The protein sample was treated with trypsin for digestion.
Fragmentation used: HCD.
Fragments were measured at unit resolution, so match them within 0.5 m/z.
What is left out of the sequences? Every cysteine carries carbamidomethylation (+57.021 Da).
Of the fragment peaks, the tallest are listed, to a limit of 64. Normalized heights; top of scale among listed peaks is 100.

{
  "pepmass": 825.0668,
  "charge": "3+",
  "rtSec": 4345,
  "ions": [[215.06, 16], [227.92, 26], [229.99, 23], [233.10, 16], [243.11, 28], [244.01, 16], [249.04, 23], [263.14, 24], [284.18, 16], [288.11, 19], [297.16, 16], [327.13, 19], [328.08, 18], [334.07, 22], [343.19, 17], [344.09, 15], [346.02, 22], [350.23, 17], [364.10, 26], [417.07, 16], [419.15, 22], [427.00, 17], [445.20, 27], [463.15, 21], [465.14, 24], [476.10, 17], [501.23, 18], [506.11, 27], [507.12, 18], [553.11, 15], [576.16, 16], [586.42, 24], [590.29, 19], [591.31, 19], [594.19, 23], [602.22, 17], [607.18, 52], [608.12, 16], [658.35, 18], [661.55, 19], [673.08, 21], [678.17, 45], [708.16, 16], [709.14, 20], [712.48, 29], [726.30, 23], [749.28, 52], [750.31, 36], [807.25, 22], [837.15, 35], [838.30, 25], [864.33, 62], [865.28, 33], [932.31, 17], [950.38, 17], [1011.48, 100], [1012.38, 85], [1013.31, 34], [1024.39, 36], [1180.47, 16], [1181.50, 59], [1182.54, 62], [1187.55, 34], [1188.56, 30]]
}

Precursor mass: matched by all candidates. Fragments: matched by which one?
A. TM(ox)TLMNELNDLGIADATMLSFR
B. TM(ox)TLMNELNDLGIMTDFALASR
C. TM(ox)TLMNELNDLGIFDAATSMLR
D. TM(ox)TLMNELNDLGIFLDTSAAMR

TM(ox)TLMNELNDLGIFDAATSMLR (C). The b and y ions that match come to 12 for A, 11 for B, 17 for C and 12 for D.

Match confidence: fairly confident
Alternatives: TMTLM(ox)NELNDLGIFDAATSMLR (doubtful)
Marked peaks, assuming the first:
| m/z | ion |
|---|---|
| 249.04 | b_2 |
| 288.11 | y_2 |
| 419.15 | y_3 |
| 463.15 | b_4 |
| 506.11 | y_4 |
| 576.16 | b_5-H2O |
| 594.19 | b_5 |
| 607.18 | y_5 |
| 608.12 | y_5 13C |
| 678.17 | y_6 |
| 708.16 | b_6 |
| 749.28 | y_7 |
| 837.15 | b_7 |
| 838.30 | b_7 13C |
| 864.33 | y_8 |
| 865.28 | y_8 13C |
| 932.31 | b_8-H2O |
| 950.38 | b_8 |
| 1011.48 | y_9 |
| 1181.50 | y_11 |